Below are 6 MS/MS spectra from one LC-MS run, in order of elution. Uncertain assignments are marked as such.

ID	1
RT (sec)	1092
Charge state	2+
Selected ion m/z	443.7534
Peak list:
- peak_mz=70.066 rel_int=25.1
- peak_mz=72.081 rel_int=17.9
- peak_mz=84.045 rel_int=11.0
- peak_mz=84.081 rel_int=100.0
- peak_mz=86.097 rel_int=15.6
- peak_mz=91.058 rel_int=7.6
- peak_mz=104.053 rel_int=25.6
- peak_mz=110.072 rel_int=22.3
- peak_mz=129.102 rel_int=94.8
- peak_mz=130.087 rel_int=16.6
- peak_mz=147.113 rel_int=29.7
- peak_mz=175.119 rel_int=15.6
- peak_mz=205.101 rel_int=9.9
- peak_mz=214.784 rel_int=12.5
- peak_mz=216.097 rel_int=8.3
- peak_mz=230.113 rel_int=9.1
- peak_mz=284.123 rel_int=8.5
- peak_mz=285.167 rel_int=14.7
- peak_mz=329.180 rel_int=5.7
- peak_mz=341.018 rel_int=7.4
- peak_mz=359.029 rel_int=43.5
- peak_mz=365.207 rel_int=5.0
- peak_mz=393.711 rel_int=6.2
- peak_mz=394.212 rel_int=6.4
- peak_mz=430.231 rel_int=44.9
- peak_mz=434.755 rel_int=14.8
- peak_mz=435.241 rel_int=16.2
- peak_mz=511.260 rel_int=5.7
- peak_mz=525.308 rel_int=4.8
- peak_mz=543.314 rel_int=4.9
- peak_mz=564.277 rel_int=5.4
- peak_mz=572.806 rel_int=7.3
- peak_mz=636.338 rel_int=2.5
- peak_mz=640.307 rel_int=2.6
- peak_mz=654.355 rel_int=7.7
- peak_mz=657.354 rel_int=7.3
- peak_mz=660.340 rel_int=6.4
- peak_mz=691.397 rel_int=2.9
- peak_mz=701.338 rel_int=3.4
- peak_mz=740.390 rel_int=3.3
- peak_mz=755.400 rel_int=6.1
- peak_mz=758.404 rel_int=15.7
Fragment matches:
P immonium: 70.07
K-NH3 immonium: 84.08
L/I immonium: 86.10
y1-H2O: 129.10
y1-NH3: 130.09
y1: 147.11
int(PAD): 284.12
y6^2: 329.18
y4: 430.23
p-H2O^2: 434.76
p-NH3^2: 435.24
y5-H2O: 525.31
y5: 543.31
y6: 657.35
b7: 740.39
y7: 758.40
Matches:
* KTNIPADK (prob. 0.99)
Error: +0.3 ppm | Protein match: DNA endonuclease RBBP8 (Rbbp8, Q80YR6) | Residues the ladder does not order: P5-D7

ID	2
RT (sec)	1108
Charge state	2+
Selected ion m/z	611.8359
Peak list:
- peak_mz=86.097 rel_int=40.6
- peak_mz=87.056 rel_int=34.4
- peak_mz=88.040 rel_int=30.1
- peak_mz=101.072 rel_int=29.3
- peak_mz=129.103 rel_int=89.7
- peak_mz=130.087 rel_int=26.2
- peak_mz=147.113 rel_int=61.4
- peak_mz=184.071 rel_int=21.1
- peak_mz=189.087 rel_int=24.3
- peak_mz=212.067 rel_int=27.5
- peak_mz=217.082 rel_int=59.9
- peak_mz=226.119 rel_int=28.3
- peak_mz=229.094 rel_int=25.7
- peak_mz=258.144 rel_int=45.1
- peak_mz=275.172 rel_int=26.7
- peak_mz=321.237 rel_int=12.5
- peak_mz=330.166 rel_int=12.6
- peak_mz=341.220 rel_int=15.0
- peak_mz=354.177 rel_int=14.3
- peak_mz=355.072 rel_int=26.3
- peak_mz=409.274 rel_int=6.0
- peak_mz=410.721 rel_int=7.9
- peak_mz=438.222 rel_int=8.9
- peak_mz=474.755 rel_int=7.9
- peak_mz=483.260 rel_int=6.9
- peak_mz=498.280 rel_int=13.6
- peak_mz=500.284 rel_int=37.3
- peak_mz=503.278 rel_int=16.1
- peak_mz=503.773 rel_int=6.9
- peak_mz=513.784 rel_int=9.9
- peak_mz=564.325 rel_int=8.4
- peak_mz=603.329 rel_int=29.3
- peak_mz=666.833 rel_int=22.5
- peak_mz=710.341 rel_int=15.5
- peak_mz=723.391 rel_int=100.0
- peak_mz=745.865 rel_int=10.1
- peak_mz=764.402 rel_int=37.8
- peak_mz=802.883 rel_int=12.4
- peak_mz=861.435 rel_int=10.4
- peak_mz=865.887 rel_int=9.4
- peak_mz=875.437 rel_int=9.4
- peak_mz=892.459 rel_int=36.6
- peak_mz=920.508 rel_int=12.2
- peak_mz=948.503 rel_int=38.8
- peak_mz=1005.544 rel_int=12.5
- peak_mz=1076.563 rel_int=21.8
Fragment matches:
N immonium: 87.06
a2: 101.07
y1-H2O: 129.10
y1-NH3: 130.09
y1: 147.11
int(GPA): 226.12
y2-NH3: 258.14
y2: 275.17
int(PQQ): 354.18
b9^2: 410.72
b10^2: 474.76
y4-NH3: 483.26
b5: 498.28
y4: 500.28
p-NH3^2: 603.33
b8: 723.39
a10: 920.51
b10: 948.50
b11: 1076.56
Matches:
* AGNVRGPAPQQK (prob. 0.90)
Error: -0.5 ppm | Residues the ladder does not order: A1-R5, G6-A8

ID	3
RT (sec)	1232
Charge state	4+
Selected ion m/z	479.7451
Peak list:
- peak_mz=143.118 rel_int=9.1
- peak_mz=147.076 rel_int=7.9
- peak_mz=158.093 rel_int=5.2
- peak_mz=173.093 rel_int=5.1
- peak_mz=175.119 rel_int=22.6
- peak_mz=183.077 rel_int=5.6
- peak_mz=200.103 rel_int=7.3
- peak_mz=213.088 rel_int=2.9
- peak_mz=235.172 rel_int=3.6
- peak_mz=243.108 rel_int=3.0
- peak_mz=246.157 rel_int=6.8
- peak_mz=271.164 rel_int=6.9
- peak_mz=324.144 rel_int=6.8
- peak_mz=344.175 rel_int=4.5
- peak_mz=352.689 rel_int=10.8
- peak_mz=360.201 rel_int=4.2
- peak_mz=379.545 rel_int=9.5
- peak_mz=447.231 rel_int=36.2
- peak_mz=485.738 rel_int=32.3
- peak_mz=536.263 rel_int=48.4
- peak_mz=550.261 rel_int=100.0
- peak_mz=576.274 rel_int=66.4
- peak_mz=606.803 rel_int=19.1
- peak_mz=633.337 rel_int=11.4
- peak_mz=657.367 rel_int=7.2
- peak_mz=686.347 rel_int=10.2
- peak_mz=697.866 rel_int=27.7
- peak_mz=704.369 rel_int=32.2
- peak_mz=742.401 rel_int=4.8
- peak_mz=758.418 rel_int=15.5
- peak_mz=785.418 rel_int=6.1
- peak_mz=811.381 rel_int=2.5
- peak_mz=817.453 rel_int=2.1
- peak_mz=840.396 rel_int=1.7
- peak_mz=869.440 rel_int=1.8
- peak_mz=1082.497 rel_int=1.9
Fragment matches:
y1-NH3: 158.09
y1: 175.12
y2: 246.16
b4^2: 271.16
y6-NH3^2: 344.18
y6^2: 352.69
y3: 360.20
y4: 447.23
b8^2: 485.74
b9^2: 550.26
y5: 576.27
b10^2: 606.80
y6: 704.37
y7: 817.45
b9-NH3: 1082.50
Matches:
* IRRDEEGNEIKESNAR (prob. 0.99)
Error: +0.3 ppm | Protein match: RNA polymerase-associated protein LEO1 (Leo1, Q5XJE5) | Residues the ladder does not order: I1-D4, E5-N8

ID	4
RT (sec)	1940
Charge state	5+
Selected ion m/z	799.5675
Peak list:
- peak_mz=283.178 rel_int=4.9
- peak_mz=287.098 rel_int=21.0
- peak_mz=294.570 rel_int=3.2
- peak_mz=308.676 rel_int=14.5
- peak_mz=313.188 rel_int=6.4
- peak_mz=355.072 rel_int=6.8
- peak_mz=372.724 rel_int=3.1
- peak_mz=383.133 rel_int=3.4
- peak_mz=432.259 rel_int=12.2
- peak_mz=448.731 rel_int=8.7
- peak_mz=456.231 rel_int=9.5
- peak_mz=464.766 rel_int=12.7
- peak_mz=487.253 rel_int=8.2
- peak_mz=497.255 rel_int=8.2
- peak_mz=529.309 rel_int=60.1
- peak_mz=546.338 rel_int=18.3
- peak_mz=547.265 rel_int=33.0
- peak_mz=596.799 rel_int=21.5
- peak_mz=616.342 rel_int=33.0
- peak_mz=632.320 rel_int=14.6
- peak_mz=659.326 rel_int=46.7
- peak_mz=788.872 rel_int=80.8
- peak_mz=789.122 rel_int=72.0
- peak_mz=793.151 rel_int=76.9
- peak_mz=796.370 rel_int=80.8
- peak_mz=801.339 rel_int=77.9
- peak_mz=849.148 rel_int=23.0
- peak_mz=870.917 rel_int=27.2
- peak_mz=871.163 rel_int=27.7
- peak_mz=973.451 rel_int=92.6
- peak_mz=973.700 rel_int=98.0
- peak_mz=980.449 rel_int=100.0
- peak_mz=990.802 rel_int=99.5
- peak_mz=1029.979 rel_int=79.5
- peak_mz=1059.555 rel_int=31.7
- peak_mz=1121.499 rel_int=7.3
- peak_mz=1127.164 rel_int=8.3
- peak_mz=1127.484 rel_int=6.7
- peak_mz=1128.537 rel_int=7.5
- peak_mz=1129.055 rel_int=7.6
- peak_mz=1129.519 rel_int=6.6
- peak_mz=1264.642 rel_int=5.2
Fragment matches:
b3: 287.10
y6^2: 308.68
y7^2: 372.72
b4-H2O: 383.13
y4: 432.26
y9^2: 464.77
y5: 529.31
y6: 616.34
y21^2: 1059.56
Matches:
* NGDNNSSNHNGEGNGPSSHSAVGPSFTGRTEPSKSPGSLR (prob. 0.60)
* anything else (prob. 0.40)

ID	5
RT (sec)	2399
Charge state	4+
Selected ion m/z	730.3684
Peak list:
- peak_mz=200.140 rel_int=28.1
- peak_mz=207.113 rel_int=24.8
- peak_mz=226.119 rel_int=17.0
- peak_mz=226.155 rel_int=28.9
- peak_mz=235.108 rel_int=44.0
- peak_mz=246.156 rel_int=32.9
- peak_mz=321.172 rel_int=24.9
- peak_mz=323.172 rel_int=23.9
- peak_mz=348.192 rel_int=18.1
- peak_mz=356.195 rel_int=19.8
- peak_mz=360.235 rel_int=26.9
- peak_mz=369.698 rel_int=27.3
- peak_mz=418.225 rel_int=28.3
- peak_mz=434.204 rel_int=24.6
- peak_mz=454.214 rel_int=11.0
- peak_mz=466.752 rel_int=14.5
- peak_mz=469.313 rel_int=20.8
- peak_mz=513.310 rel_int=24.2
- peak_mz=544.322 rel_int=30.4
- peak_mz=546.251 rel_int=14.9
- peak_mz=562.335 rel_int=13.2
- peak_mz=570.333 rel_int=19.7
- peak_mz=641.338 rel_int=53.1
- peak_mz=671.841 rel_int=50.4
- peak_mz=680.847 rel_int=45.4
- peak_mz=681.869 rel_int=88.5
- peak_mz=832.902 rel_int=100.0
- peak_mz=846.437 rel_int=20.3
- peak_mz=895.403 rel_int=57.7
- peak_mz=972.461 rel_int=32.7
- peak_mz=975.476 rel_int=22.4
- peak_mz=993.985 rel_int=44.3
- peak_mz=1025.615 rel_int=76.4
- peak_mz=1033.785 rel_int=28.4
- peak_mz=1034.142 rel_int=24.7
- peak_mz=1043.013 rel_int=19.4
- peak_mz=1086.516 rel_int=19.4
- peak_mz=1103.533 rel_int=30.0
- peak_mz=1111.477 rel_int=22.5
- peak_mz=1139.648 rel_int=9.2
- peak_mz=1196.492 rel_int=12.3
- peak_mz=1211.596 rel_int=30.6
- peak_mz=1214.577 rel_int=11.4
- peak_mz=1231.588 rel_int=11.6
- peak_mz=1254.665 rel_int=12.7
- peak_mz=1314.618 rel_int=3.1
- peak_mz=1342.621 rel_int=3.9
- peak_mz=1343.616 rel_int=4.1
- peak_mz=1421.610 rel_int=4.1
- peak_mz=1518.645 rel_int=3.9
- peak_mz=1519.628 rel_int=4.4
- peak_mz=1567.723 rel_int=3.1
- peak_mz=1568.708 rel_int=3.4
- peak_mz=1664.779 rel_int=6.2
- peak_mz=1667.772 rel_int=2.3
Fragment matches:
y2-H2O: 226.16
b5^2: 321.17
int(QPP): 323.17
b6^2: 369.70
b7^2: 418.23
int(PPQM): 454.21
b8^2: 466.75
y4: 469.31
b5: 641.34
y16^2: 832.90
y19^2: 993.99
y12: 1211.60
b11: 1254.67
y13: 1342.62
y13 M+1: 1343.62
y16: 1664.78
Matches:
* KQQQQPPPPPQPPQMPEGSADGEPKPK (prob. 0.90)
Error: +1.8 ppm | Protein match: Transcription factor 20 (Tcf20, Q9EPQ8) | Residues the ladder does not order: K1-Q5, P9-Q11, P12-Q14, P16-E23, P24-K27
Probable second peptide in the scan: NLQQELESQNQK [z=2] - b3 356.20, y7 846.44, y8 975.48, y9 1103.53, y10 1231.59

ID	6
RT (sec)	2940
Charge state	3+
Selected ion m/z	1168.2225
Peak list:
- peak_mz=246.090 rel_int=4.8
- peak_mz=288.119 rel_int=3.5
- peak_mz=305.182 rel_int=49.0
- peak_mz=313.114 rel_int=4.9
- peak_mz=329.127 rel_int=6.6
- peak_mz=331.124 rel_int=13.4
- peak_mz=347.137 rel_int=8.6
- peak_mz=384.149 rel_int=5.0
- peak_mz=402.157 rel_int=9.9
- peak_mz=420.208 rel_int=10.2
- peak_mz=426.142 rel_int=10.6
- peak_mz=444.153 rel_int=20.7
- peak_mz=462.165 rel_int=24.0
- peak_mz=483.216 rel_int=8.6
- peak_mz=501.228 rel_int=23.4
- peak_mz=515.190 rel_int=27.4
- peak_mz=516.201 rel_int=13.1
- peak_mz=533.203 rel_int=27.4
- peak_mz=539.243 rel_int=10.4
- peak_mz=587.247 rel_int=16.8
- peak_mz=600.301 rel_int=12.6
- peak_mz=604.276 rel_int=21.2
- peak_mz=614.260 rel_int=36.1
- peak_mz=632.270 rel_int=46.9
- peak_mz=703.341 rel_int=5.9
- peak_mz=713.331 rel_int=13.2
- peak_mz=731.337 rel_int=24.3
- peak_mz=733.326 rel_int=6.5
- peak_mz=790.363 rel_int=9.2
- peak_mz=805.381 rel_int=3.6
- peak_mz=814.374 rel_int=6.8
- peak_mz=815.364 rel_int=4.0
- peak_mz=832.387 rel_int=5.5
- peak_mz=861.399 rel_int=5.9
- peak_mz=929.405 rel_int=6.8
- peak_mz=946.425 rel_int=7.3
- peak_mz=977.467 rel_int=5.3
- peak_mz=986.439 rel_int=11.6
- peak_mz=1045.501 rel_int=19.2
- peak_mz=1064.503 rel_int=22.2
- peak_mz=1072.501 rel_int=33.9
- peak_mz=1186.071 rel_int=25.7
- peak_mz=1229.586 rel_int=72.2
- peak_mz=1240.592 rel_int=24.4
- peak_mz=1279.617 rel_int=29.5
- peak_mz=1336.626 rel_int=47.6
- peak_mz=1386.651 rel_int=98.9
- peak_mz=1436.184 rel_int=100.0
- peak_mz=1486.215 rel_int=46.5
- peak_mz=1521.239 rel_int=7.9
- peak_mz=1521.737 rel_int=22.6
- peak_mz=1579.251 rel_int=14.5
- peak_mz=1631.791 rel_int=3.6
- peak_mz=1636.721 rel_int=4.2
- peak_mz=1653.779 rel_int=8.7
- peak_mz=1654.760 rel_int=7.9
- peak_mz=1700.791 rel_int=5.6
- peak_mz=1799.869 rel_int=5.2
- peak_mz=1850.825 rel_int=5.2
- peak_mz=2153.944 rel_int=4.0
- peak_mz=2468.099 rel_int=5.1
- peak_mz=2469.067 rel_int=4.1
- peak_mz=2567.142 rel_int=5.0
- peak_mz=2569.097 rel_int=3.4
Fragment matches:
b3: 246.09
int(TDA): 288.12
y3: 305.18
b4-H2O: 329.13
int(GGTD): 331.12
b4: 347.14
y4: 420.21
b5-H2O: 444.15
b5: 462.17
b6-H2O: 515.19
b6: 533.20
a7: 604.28
b7-H2O: 614.26
b7: 632.27
a8: 703.34
b8-H2O: 713.33
b8: 731.34
y8: 790.36
b9-H2O: 814.37
b9: 832.39
y9: 861.40
b10-NH3: 929.41
b10: 946.43
y21^2: 977.47
b11: 1045.50
y23^2: 1064.50
y11: 1072.50
y26^2: 1186.07
y27^2: 1229.59
y13: 1240.59
y30^2: 1386.65
y31^2: 1436.18
y33^2: 1521.24
y33^2 M+1: 1521.74
b18: 1636.72
y18: 1653.78
Matches:
* MGGTDAVVTNVSGSVSSSGRPASASPAPNANANADGTK (prob. 0.99)
Error: +1.9 ppm | Protein match: BCL-6 corepressor (Bcor, Q8CGN4) | Residues the ladder does not order: M1-G3, G13-V15, G19-R20, P21-S25, P26-A27, P28-N29, N31-A34, G36-K38

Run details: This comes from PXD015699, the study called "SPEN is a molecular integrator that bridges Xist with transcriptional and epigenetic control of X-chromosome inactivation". The sample comes from Mus musculus. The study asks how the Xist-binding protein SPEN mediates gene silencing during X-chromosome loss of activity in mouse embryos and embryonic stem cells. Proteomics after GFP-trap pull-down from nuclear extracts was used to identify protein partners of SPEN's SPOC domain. Conditions of this sample: material: nuclear extract; extract: GFP-trap immunoprecipitate. Digestion of the proteins employed trypsin. Acquired on Q Exactive HF-X with HCD.